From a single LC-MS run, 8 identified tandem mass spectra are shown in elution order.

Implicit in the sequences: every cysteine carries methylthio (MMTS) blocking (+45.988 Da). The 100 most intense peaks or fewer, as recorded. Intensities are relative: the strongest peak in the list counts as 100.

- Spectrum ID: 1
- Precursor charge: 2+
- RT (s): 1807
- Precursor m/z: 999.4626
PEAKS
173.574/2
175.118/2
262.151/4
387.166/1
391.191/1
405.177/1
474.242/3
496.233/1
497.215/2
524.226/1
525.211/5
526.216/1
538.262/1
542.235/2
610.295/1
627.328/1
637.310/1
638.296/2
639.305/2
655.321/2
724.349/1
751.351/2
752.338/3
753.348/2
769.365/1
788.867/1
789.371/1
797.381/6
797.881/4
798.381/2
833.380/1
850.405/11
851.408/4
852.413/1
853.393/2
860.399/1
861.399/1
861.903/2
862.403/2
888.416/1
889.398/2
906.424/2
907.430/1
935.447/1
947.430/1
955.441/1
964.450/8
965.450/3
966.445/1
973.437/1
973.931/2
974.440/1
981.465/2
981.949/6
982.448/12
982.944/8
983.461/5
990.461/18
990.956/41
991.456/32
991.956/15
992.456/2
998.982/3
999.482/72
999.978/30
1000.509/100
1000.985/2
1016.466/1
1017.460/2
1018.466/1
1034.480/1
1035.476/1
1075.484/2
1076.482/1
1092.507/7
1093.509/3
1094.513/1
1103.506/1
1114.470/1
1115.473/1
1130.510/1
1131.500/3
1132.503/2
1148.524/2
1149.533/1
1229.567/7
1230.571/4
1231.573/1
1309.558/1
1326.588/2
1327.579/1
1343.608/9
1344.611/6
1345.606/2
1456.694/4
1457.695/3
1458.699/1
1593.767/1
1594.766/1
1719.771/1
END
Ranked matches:
#1 QFEHLNHQNPNTFESR (99%)
Peak labels: 175.118 (y1) | 262.151 (y2) | 391.191 (y3) | 538.262 (y4) | 850.405 (y7) | 964.450 (y8) | 1092.507 (y9) | 1229.567 (y10) | 1343.608 (y11) | 1456.694 (y12) | 1593.767 (y13) | 797.381 (y13^2) | 861.903 (y14^2) | 405.177 (b3) | 542.235 (b4) | 655.321 (b5) | 769.365 (b6) | 906.424 (b7) | 1034.480 (b8) | 1148.524 (b9) | 833.380 (y7-NH3) | 947.430 (y8-NH3) | 1075.484 (y9-NH3) | 1326.588 (y11-NH3) | 788.867 (y13-NH3^2) | 853.393 (y14-NH3^2) | 387.166 (b3-H2O) | 524.226 (b4-H2O) | 525.211 (b4-NH3) | 637.310 (b5-H2O) | 638.296 (b5-NH3) | 751.351 (b6-H2O) | 752.338 (b6-NH3) | 888.416 (b7-H2O) | 889.398 (b7-NH3) | 1016.466 (b8-H2O) | 1017.460 (b8-NH3) | 1130.510 (b9-H2O) | 1131.500 (b9-NH3) | 627.328 (a5) | 990.461 (prec-H2O^2) | 990.956 (prec-NH3^2) | 526.216 (b4-NH3+i) | 753.348 (b6-NH3+i) | 789.371 (y13-NH3^2+i) | 797.881 (y13^2+i) | 798.381 (y13^2+2i) | 851.408 (y7+i) | 852.413 (y7+2i) | 862.403 (y14^2+i) | 907.430 (b7+i) | 965.450 (y8+i) | 966.445 (y8+2i) | 991.456 (prec-NH3^2+i) | 991.956 (prec-NH3^2+2i) | 992.456 (prec-NH3^2+3i) | 1018.466 (b8-NH3+i) | 1035.476 (b8+i) | 1076.482 (y9-NH3+i) | 1093.509 (y9+i) | 1094.513 (y9+2i) | 1132.503 (b9-NH3+i) | 1149.533 (b9+i) | 1230.571 (y10+i) | 1231.573 (y10+2i) | 1344.611 (y11+i) | 1345.606 (y11+2i) | 1457.695 (y12+i) | 1458.699 (y12+2i) | 1594.766 (y13+i)

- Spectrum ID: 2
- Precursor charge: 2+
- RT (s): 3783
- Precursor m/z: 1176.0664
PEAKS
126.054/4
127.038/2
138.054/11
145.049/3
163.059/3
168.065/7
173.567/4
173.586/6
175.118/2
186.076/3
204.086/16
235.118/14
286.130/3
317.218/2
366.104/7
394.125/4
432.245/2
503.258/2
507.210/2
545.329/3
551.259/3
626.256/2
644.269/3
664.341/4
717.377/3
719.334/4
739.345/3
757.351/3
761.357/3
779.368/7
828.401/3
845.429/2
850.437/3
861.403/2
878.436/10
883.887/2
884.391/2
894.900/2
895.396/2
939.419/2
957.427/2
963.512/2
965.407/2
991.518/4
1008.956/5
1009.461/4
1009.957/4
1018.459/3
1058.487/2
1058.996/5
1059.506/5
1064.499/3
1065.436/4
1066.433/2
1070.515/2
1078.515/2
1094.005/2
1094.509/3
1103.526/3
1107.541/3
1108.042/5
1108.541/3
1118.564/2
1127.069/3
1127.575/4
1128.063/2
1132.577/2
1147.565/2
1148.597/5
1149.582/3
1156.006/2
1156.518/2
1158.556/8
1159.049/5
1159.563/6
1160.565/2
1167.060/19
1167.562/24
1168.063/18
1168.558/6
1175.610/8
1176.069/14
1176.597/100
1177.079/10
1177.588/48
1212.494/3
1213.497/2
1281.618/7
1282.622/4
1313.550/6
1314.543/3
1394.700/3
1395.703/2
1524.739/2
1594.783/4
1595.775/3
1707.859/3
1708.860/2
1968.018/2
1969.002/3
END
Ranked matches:
#1 HPCFIIAEIGQNHQGDIDVAK (99%)
Peak labels: 317.218 (y3) | 432.245 (y4) | 545.329 (y5) | 717.377 (y7) | 845.429 (y8) | 1281.618 (y12) | 1394.700 (y13) | 1594.783 (y15) | 1707.859 (y16) | 1968.018 (y18) | 1107.541 (y20^2) | 235.118 (b2) | 644.269 (b5) | 757.351 (b6) | 957.427 (b8) | 1070.515 (b9) | 366.104 (b3-H2O) | 626.256 (b5-H2O) | 739.345 (b6-H2O) | 939.419 (b8-H2O) | 894.900 (b16-H2O^2) | 1008.956 (b18-H2O^2) | 1058.487 (b19-H2O^2) | 1094.005 (b20-H2O^2) | 1167.060 (prec-H2O^2) | 1176.069 (prec^2) | 394.125 (internal-PCF) | 507.210 (internal-PCFI) | 895.396 (b16-H2O^2+i) | 1009.461 (b18-H2O^2+i) | 1009.957 (b18-H2O^2+2i) | 1094.509 (b20-H2O^2+i) | 1108.042 (y20^2+i) | 1108.541 (y20^2+2i) | 1167.562 (prec-H2O^2+i) | 1168.063 (prec-H2O^2+2i) | 1168.558 (prec-H2O^2+3i) | 1282.622 (y12+i) | 1395.703 (y13+i) | 1595.775 (y15+i) | 1708.860 (y16+i)

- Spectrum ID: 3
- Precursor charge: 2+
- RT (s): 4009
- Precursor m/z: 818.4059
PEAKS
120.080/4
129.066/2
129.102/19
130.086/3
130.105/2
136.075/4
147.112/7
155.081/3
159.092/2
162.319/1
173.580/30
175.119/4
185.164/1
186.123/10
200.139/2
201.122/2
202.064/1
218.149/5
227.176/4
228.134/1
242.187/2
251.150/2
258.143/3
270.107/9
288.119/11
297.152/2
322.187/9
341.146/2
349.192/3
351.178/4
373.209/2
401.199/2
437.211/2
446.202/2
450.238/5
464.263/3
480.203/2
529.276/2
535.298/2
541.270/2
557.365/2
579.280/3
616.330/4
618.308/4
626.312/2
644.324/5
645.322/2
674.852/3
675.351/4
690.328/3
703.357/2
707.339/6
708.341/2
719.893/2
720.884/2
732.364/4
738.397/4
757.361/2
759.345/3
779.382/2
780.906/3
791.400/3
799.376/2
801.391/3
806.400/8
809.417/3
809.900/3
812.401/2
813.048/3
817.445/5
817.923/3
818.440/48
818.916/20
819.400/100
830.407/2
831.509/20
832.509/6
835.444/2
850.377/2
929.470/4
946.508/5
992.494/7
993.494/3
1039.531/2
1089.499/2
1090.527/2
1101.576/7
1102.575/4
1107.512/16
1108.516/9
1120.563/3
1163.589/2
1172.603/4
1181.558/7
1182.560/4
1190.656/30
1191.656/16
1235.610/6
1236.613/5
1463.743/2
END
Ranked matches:
#1 ATDLKDWVQETMAK (99%)
Peak labels: 147.112 (y1) | 218.149 (y2) | 349.192 (y3) | 450.238 (y4) | 579.280 (y5) | 707.339 (y6) | 806.400 (y7) | 992.494 (y8) | 1107.512 (y9) | 1235.610 (y10) | 618.308 (y10^2) | 674.852 (y11^2) | 1463.743 (y12) | 732.364 (y12^2) | 288.119 (b3) | 401.199 (b4) | 644.324 (b6) | 830.407 (b7) | 929.470 (b8) | 529.276 (b9^2) | 129.102 (y1-H2O) | 130.086 (y1-NH3) | 200.139 (y2-H2O) | 201.122 (y2-NH3) | 1089.499 (y9-H2O) | 155.081 (b2-H2O) | 270.107 (b3-H2O) | 626.312 (b6-H2O) | 812.401 (b7-H2O) | 1039.531 (b9-H2O) | 373.209 (a4) | 616.330 (a6) | 809.900 (prec-NH3^2) | 159.092 (Imm-W) | 130.105 (y1-H2O+i) | 645.322 (b6+i) | 675.351 (y11^2+i) | 708.341 (y6+i) | 993.494 (y8+i) | 1108.516 (y9+i) | 1236.613 (y10+i)

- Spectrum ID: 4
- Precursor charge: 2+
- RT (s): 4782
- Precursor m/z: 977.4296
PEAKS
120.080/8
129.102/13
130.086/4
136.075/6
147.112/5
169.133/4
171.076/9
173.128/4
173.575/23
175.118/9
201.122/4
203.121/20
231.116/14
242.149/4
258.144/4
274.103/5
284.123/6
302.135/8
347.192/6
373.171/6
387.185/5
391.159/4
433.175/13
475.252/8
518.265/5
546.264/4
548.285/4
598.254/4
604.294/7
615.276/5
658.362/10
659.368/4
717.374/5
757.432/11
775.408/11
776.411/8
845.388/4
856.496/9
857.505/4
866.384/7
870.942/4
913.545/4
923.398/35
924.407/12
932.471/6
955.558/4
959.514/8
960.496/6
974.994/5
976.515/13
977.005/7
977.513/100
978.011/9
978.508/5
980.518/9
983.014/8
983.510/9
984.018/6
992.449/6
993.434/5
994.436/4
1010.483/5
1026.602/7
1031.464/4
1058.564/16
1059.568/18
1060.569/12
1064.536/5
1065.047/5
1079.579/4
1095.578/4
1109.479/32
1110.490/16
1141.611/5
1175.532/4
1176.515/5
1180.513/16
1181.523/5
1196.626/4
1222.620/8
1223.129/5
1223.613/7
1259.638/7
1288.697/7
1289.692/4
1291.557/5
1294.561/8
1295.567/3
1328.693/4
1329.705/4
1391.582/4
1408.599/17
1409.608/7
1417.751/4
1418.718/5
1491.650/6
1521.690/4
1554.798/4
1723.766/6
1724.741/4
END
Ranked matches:
#1 MVSDINNAWGCLEQAEK (99%)
Peak labels: 147.112 (y1) | 347.192 (y3) | 475.252 (y4) | 604.294 (y5) | 717.374 (y6) | 866.384 (y7) | 923.398 (y8) | 1109.479 (y9) | 1180.513 (y10) | 1294.561 (y11) | 1408.599 (y12) | 1521.690 (y13) | 1723.766 (y15) | 231.116 (b2) | 433.175 (b4) | 546.264 (b5) | 845.388 (b8) | 1031.464 (b9) | 129.102 (y1-H2O) | 130.086 (y1-NH3) | 258.144 (y2-H2O) | 1391.582 (y12-NH3) | 203.121 (a2) | 518.265 (a5) | 284.123 (internal-VSD-H2O) | 302.135 (internal-VSD) | 924.407 (y8+i) | 1110.490 (y9+i) | 1181.523 (y10+i) | 1295.567 (y11+i) | 1409.608 (y12+i)

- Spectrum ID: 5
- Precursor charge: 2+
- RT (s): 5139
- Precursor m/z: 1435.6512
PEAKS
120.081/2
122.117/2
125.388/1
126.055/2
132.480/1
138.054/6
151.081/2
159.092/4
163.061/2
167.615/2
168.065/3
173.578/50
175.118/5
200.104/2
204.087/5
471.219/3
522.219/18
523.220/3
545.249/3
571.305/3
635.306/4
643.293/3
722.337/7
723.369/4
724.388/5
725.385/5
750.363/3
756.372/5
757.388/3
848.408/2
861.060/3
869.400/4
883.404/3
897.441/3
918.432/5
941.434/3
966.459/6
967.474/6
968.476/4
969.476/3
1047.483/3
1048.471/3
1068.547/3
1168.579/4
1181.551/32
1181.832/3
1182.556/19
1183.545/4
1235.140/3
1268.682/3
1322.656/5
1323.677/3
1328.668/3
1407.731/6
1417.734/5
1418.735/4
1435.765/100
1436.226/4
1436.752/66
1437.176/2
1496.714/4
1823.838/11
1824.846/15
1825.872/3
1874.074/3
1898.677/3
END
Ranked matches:
#1 AQFTDAGNLEPETSLDPQSFSLPTCR (90%)
Peak labels: 175.118 (y1) | 522.219 (y4) | 635.306 (y5) | 722.337 (y6) | 869.400 (y7) | 1181.551 (y10) | 1496.714 (y13) | 1823.838 (y16) | 200.104 (b2) | 918.432 (b9) | 1047.483 (b10) | 643.293 (internal-PETSLD) | 120.081 (Imm-F) | 523.220 (y4+i) | 1182.556 (y10+i) | 1824.846 (y16+i)

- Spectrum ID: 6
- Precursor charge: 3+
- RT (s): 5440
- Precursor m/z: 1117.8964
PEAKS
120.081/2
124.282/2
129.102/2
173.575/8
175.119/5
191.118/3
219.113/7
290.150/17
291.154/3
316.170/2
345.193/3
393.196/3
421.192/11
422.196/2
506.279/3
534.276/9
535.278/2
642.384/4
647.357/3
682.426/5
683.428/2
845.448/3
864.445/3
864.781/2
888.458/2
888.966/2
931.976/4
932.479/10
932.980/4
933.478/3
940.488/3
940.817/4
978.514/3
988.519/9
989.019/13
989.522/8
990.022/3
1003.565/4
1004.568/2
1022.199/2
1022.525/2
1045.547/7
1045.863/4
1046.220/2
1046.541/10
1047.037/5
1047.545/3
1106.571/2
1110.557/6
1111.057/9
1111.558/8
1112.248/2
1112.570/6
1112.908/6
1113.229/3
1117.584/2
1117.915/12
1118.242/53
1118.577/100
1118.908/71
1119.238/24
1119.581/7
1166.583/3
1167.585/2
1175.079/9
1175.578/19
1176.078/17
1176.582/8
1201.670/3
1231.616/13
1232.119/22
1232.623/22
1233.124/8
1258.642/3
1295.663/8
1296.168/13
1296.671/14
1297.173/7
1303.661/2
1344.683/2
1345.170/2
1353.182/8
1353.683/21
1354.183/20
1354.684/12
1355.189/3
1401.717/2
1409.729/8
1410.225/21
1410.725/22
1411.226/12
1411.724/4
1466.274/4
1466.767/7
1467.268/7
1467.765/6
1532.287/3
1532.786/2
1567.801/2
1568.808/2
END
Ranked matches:
#1 AFAMIIDKLEEDISSSMTNSTAASRPPVTLR (90%)
Peak labels: 175.119 (y1) | 682.426 (y6) | 888.458 (y17^2) | 931.976 (y18^2) | 988.519 (y19^2) | 1110.557 (y21^2) | 1175.079 (y22^2) | 1231.616 (y23^2) | 1295.663 (y24^2) | 1353.182 (y25^2) | 1409.729 (y26^2) | 1466.274 (y27^2) | 219.113 (b2) | 290.150 (b3) | 421.192 (b4) | 534.276 (b5) | 647.357 (b6) | 1003.565 (b9) | 1344.683 (y25-NH3^2) | 191.118 (a2) | 393.196 (a4) | 506.279 (a5) | 316.170 (internal-AMI) | 120.081 (Imm-F) | 291.154 (b3+i) | 422.196 (b4+i) | 535.278 (b5+i) | 683.428 (y6+i) | 888.966 (y17^2+i) | 932.479 (y18^2+i) | 932.980 (y18^2+2i) | 933.478 (y18^2+3i) | 989.019 (y19^2+i) | 989.522 (y19^2+2i) | 990.022 (y19^2+3i) | 1004.568 (b9+i) | 1111.057 (y21^2+i) | 1111.558 (y21^2+2i) | 1175.578 (y22^2+i) | 1176.078 (y22^2+2i) | 1176.582 (y22^2+3i) | 1232.119 (y23^2+i) | 1232.623 (y23^2+2i) | 1233.124 (y23^2+3i) | 1296.168 (y24^2+i) | 1296.671 (y24^2+2i) | 1297.173 (y24^2+3i) | 1353.683 (y25^2+i) | 1354.183 (y25^2+2i) | 1354.684 (y25^2+3i) | 1410.225 (y26^2+i) | 1410.725 (y26^2+2i) | 1411.226 (y26^2+3i) | 1466.767 (y27^2+i) | 1467.268 (y27^2+2i) | 1467.765 (y27^2+3i)

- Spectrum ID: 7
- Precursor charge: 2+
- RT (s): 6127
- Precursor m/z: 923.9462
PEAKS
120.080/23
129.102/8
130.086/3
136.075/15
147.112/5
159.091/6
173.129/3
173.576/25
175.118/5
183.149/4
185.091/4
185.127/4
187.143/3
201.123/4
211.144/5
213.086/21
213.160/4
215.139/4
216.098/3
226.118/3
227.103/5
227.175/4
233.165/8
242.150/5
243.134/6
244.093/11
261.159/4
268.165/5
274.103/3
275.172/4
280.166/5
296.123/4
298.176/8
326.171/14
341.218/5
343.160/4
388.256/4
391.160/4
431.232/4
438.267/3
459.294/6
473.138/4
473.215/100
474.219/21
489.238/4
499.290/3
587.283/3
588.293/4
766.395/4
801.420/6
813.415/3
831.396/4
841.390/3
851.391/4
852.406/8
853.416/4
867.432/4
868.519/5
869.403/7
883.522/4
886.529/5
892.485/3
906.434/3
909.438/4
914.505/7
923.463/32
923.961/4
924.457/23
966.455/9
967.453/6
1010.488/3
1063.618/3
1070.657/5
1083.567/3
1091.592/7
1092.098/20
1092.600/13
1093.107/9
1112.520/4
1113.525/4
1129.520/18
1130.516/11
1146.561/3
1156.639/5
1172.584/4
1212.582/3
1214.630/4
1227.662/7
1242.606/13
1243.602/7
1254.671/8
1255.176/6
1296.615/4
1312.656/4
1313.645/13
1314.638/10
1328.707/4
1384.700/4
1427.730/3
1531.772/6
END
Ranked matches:
#1 TDGFLALYNGLSASLCR (90%)
Peak labels: 175.118 (y1) | 852.406 (y8) | 966.455 (y9) | 1129.520 (y10) | 1242.606 (y11) | 1313.645 (y12) | 274.103 (b3) | 1296.615 (y12-NH3) | 587.283 (b6-H2O) | 120.080 (Imm-F) | 136.075 (Imm-Y) | 853.416 (y8+i) | 967.453 (y9+i) | 1130.516 (y10+i) | 1243.602 (y11+i) | 1314.638 (y12+i)

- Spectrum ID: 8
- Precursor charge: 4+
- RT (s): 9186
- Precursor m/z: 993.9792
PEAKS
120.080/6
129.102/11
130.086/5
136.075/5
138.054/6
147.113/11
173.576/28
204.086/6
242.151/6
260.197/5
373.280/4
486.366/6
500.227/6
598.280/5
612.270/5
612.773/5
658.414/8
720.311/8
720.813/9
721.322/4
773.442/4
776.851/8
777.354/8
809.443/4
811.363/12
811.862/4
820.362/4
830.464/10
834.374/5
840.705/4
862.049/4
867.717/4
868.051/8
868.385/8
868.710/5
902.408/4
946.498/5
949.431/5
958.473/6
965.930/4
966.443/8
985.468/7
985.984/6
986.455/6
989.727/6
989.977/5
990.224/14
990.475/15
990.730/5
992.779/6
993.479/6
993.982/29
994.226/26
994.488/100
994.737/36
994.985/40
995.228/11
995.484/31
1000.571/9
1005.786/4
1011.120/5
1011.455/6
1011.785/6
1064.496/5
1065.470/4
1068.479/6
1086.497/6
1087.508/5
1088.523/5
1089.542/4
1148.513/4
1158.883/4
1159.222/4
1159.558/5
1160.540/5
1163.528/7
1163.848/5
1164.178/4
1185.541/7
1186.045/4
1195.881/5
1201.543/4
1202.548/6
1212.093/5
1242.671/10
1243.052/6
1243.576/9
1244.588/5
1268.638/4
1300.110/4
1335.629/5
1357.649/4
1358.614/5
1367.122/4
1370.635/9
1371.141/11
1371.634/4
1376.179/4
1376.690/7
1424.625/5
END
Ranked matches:
#1 AGAYHSQHSFHSELSYQESFHSTINQGLGNGDLLLK (90%)
Peak labels: 147.113 (y1) | 260.197 (y2) | 373.280 (y3) | 486.366 (y4) | 658.414 (y6) | 500.227 (b5) | 612.270 (b11^2) | 720.311 (b13^2) | 776.851 (b14^2) | 820.362 (b15^2) | 965.930 (b17^2) | 949.431 (b25^3) | 1011.120 (b27^3) | 129.102 (y1-H2O) | 130.086 (y1-NH3) | 834.374 (b8-H2O) | 1068.479 (b10-H2O) | 811.363 (b15-H2O^2) | 989.727 (prec-NH3^4) | 993.982 (prec^4) | 120.080 (Imm-F) | 136.075 (Imm-Y) | 612.773 (b11^2+i) | 720.813 (b13^2+i) | 777.354 (b14^2+i) | 811.862 (b15-H2O^2+i) | 989.977 (prec-NH3^4+i) | 990.224 (prec-NH3^4+2i) | 990.475 (prec-NH3^4+3i) | 994.226 (prec^4+i) | 1011.455 (b27^3+i) | 1011.785 (b27^3+2i)

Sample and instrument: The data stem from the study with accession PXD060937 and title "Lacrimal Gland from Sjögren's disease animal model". Taxonomy: Mus musculus. The study compares the lacrimal gland proteome of a mouse model of Sjögren's disease and aqueous-deficient dry eye with wild-type control mice. Lacrimal glands from 38-week-old male NOD-derived NOR/LtJ mice and age- and sex-matched BALB/c controls were analysed by label-free quantitative proteomics. The sample: material: lacrimal gland; strain: BALB/c; health: healthy control; time: 38 weeks of age; extract: urea lysate, S-Trap tryptic digest. Digestion: trypsin. Acquired on Orbitrap Fusion ETD with HCD.